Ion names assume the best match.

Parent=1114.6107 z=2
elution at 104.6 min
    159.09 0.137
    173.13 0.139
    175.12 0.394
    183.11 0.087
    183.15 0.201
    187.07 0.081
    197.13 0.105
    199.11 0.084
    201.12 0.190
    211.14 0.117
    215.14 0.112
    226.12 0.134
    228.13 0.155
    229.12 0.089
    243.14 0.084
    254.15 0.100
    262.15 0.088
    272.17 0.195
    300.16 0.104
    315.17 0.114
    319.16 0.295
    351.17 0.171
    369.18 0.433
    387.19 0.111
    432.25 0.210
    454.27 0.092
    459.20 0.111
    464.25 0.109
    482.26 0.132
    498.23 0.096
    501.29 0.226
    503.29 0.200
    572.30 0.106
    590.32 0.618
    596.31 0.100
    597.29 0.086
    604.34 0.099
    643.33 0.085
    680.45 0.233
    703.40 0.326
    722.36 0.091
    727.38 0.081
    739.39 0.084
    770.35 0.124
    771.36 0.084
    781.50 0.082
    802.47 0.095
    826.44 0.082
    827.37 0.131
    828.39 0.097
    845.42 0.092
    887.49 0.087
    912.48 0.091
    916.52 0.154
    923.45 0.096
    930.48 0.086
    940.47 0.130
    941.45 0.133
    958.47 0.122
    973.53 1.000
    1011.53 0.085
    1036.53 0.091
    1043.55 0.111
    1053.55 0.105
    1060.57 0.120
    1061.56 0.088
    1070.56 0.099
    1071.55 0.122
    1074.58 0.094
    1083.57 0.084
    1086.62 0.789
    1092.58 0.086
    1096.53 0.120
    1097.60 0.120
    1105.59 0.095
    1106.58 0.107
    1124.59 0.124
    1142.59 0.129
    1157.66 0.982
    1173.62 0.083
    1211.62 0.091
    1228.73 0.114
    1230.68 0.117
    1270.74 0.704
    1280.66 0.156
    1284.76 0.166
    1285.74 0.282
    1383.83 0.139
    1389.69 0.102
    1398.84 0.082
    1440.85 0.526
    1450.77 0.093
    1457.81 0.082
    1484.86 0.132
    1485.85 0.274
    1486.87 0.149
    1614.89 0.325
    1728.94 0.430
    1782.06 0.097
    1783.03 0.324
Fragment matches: 319.16 (y3), 432.25 (y4), 503.29 (y5), 590.32 (y6), 703.40 (y7), 802.47 (y8), 973.53 (y10), 1086.62 (y11), 1157.66 (y12), 1270.74 (y13), 1383.83 (y14), 1440.85 (y15), 1614.89 (y16), 1728.94 (y17), 187.07 (b2), 300.16 (b3), 387.19 (b4), 958.47 (b9), 1071.55 (b10), 1142.59 (b11), 369.18 (b4-H2O), 482.26 (b5-H2O), 596.31 (b6-H2O), 597.29 (b6-NH3), 827.37 (b8-H2O), 940.47 (b9-H2O), 941.45 (b9-NH3), 1053.55 (b10-H2O), 1124.59 (b11-H2O), 930.48 (a9), 173.13 (internal IS-CO), 183.11 (internal IS-H2O), 201.12 (internal IS), 228.13 (internal IN), 315.17 (internal SIN)
Top hit: EGISINC(pam)GLLALGNVISALGDK
Probability correct: 90%
Close rivals: nothing close
PTMs: propionamide on C7
Molecular formula: C96H166N26O32S
Matched intensity: 54%
Backbone bonds with an ion: 17 of 21
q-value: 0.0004
Species: Homo sapiens

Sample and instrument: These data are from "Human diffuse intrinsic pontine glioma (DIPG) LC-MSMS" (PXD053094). The sample was obtained from Homo sapiens. Experimental condition: material: anti-Flag immunoprecipitate from whole-cell lysate; extract: Flag affinity pull-down, SDS-PAGE gel bands. Digestion protease: trypsin. The peptide ions were fragmented by HCD; the mass spectrometer was Q Exactive HF.